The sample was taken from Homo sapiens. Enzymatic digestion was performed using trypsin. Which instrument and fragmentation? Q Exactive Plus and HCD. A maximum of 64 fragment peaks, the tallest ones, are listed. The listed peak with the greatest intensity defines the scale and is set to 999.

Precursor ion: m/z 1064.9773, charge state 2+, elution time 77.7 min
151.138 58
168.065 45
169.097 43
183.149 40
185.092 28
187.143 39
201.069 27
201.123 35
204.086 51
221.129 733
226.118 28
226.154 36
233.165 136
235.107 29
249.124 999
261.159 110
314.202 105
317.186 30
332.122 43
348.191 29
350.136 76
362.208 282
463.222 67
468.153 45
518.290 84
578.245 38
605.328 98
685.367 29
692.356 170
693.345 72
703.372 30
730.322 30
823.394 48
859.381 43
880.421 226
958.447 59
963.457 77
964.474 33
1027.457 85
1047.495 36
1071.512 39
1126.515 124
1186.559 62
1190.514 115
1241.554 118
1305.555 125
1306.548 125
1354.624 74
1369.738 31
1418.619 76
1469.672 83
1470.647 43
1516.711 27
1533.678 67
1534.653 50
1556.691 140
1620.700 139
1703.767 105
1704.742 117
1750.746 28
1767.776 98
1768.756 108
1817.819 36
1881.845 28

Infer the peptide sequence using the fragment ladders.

The 2+ precursor at m/z 1064.9773 corresponds to a neutral mass of 2127.940 Da.

The y ions, taken from the C-terminus, build up from water plus a proton (19.018):
y1 151.138: +132.120 = K(+4.03)
y2 314.202: +163.064 = Y
y4 518.290: +204.088 = a mass that would fit F + G
y5 605.328: +87.038 = S
y6 692.356: +87.028 = S
y7 823.394: +131.038 = M
y8 880.421: +57.027 = G
y9 1027.457: +147.036 = M(+15.99)
y10 1190.514: +163.057 = Y
y11 1305.555: +115.041 = D
y13 1533.678: +228.123 = a mass that would fit D + L/I, or E + V
y14 1620.700: +87.022 = S
y15 1767.776: +147.076 = F
Step from the last y ion to MH+: 361.17 = a gap, not read here

b ladder, read from the N-terminal end, beginning with a proton (1.007):
b2 249.124: +248.117 = a mass that would fit F + T
b3 362.208: +113.084 = L/I
b(n) 1306.548: +944.340 = a gap, not read here

Result: [248.117 Da]LFS[228.123 Da]DYM[Oxidation]GMSS[204.088 Da]YK[Label:2H(4)], incomplete where a mass is shown. L stands for leucine or isoleucine, which have the same mass.

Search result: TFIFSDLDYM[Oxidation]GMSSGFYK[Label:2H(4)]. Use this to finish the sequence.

248.117 = TF (calculated 248.116)
228.123 = DL (calculated 228.111)
204.088 = GF (calculated 204.090)
The peptide's calculated mass is 2127.947 Da.

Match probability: 99%
Assignments:
151.138  y(1)
314.202  y(2)
518.290  y(4)
605.328  y(5)
692.356  y(6)
823.394  y(7)
880.421  y(8)
1027.457  y(9)
1190.514  y(10)
1305.555  y(11)
1418.619  y(12)
1533.678  y(13)
1620.700  y(14)
1767.776  y(15)
249.124  b(2)
362.208  b(3)
1306.548  b(11)
963.457  y(9)-CH4SO
1126.515  y(10)-CH4SO
1241.554  y(11)-CH4SO
1354.624  y(12)-CH4SO
1556.691  y(14)-CH4SO
1703.767  y(15)-CH4SO
1750.746  y(15)-NH3
221.129  a(2)
233.165  internal FI-CO
235.107  internal FS
261.159  internal FI
332.122  internal FSD-H2O
348.191  internal IFS
350.136  internal FSD
463.222  internal IFSD